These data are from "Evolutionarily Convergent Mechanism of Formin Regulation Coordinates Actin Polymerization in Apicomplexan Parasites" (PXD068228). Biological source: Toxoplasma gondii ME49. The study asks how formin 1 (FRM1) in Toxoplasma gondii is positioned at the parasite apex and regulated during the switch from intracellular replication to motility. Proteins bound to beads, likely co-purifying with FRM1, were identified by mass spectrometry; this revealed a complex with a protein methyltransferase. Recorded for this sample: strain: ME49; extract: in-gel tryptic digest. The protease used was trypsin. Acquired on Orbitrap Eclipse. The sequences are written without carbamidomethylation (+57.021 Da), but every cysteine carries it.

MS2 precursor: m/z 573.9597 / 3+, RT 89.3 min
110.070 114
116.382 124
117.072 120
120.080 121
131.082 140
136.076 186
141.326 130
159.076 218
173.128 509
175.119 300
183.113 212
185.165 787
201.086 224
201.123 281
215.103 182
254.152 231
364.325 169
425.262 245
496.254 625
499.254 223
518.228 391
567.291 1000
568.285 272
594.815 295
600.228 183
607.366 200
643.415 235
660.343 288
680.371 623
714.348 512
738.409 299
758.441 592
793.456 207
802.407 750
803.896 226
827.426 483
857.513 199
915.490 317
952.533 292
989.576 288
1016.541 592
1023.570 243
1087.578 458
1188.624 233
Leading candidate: LSAEMTATLMM(+15.99)VLHR (likely, 65%); or LSAEMTATLM(+15.99)MVLHR (unlikely, 30%)
The peaks do not settle the modification site.
Species: Toxoplasma gondii
Precursor neutral mass: 1718.857 Da
Labelled peaks for the leading candidate: 802.41 y6, 1016.54 y8, 173.13 a2, 1087.58 y9, 915.49 y7, 175.12 y1, 738.41 y6-64, 594.82 y10(2+), 201.12 b2, 568.29 precursor-17(3+), 425.26 y3, 1188.62 y10, 254.15 b3-18, 803.90 y14(2+), 183.11 b2-18, 607.37 y5-64, 110.07 imm H